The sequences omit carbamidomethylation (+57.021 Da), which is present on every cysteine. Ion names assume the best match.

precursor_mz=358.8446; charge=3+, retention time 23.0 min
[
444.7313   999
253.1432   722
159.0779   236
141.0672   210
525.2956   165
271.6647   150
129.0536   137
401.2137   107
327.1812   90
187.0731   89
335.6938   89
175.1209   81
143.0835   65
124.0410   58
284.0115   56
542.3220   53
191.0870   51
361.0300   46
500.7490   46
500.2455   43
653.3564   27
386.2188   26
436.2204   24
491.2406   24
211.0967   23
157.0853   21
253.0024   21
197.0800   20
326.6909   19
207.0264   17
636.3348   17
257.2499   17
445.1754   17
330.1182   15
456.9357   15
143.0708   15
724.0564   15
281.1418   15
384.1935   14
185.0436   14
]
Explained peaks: y1 +R 175.1209; y4 +PNR 542.3220; y4^2 271.6647; y5^2 +Q 335.6938; y6^2 +M 401.2137; y7^2 +S 444.7313; b2 +GE 187.0731; y4-NH3 525.2956; y5-NH3 653.3564; y5-NH3^2 327.1812; y7-NH3^2 436.2204; y8-H2O^2 500.2455; a2 159.0779; y8-H2O^2+i 500.7490
Likeliest peptide: GESMQPNRR, probability 0.99
Modified residues: none
Mass error: +7.8 ppm
Share of listed intensity explained: 57%
Bonds covered: 5 of 8
From protein: Eukaryotic translation initiation factor 3 subunit G (EIF3G, O75821)

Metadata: The biological material was derived from Homo sapiens. The peptides result from digestion with trypsin. Method used for fragmentation: HCD.